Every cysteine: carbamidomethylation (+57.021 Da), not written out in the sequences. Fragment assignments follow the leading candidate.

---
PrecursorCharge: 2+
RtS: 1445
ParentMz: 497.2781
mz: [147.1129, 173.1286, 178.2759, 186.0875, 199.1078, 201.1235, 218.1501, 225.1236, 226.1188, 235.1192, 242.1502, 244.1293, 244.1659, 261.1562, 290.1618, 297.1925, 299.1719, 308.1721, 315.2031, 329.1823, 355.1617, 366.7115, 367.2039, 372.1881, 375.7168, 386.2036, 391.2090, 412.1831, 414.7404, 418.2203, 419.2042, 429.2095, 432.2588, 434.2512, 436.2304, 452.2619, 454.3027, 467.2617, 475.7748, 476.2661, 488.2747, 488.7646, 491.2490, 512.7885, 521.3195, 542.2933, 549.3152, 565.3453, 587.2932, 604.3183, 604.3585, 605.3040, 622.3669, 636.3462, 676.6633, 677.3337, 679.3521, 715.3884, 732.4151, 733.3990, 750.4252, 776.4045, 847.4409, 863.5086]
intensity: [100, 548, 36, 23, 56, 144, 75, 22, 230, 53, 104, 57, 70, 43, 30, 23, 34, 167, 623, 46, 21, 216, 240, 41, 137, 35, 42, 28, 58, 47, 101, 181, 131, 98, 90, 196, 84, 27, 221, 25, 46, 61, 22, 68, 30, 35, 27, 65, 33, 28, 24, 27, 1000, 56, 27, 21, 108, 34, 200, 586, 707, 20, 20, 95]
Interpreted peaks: [(147.1129, "y1"), (186.0875, "internal QG"), (201.1235, "y2-NH3"), (218.1501, "y2"), (226.1188, "b2-H2O"), (235.1192, "internal HP"), (242.1502, "internal IQ"), (244.1293, "b2"), (297.1925, "y3-H2O"), (299.1719, "internal IQG"), (308.1721, "internal GIH"), (315.2031, "y3"), (355.1617, "b3-NH3"), (367.2039, "y7-NH3²⁺"), (372.1881, "b3"), (375.7168, "y7²⁺"), (412.1831, "b4-NH3"), (429.2095, "b4"), (432.2588, "y8²⁺"), (434.2512, "y4-H2O"), (436.2304, "internal QGIH"), (452.2619, "y4"), (488.2747, "p-H2O²⁺"), (488.7646, "p-NH3²⁺"), (542.2933, "b5"), (565.3453, "y5"), (622.3669, "y6"), (679.3521, "b6"), (733.3990, "y7-NH3"), (750.4252, "y7"), (776.4045, "b7"), (847.4409, "b8"), (863.5086, "y8")]
Rank 1: [Carbamyl]-SIQGIHPAK (prob. 90%)
Precursor mass error: +1.3 ppm
Explained intensity: 71%
Bonds covered: 8 of 8
Precursor neutral mass: 992.542 Da

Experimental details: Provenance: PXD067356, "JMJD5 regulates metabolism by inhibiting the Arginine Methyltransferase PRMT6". The study covers Homo sapiens and Mus musculus. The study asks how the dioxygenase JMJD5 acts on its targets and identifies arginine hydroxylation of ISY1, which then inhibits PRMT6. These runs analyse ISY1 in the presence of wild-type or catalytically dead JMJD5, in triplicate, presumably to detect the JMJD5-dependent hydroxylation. Sample details: genotype: JMJD5 catalytically dead mutant. The protease here was trypsin. Fragment spectra were generated by HCD and measured on Orbitrap Fusion Lumos.